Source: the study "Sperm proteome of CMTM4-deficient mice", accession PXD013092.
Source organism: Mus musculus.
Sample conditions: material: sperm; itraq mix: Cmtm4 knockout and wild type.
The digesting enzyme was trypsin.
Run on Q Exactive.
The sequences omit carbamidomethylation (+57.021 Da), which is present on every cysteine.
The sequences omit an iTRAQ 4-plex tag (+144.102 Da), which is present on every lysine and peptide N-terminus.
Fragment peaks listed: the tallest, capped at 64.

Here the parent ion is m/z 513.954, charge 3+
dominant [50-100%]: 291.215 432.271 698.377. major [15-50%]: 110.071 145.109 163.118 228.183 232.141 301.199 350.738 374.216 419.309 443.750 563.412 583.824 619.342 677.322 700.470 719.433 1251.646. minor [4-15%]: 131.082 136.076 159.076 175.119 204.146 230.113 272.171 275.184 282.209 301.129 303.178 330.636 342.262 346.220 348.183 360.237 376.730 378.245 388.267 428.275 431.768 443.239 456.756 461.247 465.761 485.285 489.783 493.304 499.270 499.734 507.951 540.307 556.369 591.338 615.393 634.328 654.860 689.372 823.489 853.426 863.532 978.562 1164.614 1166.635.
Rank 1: SAASTDYHKK
Reliability: firm
Chemical formula: C59[13C]9H110N17[15N]3O20
Monoisotopic mass: 1538.8418 Da
Bonds covered: 9 of 9
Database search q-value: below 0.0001
Protein match: Pyruvate dehydrogenase E1 component subunit alpha, testis-specific form, mitochondrial (Pdha2, P35487)
Precursor neutral mass: 1538.840 Da
Fragment ions: {"immonium H": 110.07, "internal-AS-CO": 131.08, "immonium Y": 136.08, "whole tag": 145.11, "internal-AS": 159.08, "a1": 204.15, "internal-AAS": 230.11, "b1": 232.14, "a2": 275.18, "y2(2+)": 282.21, "y1": 291.22, "internal-YH": 301.13, "b2": 303.18, "a3": 346.22, "y3(2+)": 350.74, "b3": 374.22, "y4(2+)": 432.27, "b4-H2O": 443.24, "b4": 461.25, "y5(2+)": 489.78, "parent-H2O(3+)": 507.95, "y6(2+)": 540.31, "y2": 563.41, "y7(2+)": 583.82, "y8(2+)": 619.34, "y9(2+)": 654.86, "b6": 677.32, "y3": 700.47, "y4": 863.53, "y5": 978.56, "y7": 1166.64}